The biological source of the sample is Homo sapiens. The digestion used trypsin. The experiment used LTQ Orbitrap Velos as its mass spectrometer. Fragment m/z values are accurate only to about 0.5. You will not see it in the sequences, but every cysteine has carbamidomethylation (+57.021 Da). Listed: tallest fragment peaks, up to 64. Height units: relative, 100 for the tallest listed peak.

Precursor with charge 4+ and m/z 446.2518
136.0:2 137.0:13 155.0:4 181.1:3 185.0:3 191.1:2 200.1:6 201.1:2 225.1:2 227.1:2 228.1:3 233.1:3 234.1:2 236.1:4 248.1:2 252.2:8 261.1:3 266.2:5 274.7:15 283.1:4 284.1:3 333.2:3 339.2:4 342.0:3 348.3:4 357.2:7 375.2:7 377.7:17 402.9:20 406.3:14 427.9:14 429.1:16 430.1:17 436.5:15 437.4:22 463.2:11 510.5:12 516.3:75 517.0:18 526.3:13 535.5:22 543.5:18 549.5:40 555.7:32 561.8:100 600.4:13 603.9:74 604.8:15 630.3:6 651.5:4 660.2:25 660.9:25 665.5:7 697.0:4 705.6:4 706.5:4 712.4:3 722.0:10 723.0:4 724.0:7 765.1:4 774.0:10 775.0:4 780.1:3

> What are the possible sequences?
VK[Label:13C(6)15N(2)]NIIHEEVEK[Label:13C(6)15N(2)]YEK[Label:13C(6)15N(2)]
Confidence: secure

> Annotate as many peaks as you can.
imm Y 136.0, y_1-H2O+ 137.0, y_1+ 155.0, b_2+ 236.1, y_2-H2O+ 266.2, b_3-NH3+ 333.2, y_6++ 406.3, y_3-H2O+ 429.1, y_3-NH3+ 430.1, b_4+ 463.2, y_12+++ 516.3, y_8++ 535.5, b_13+++ 543.5, y_13+++ 561.8, b_10++ 600.4, y_9++ 603.9, y_5+ 712.4, y_12++ 774.0

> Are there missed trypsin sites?
Zero missed sites.

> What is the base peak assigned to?
m/z 561.8 represents y_13+++, namely the last 13 residues (KNIIHEEVEKYEK), charge 3+.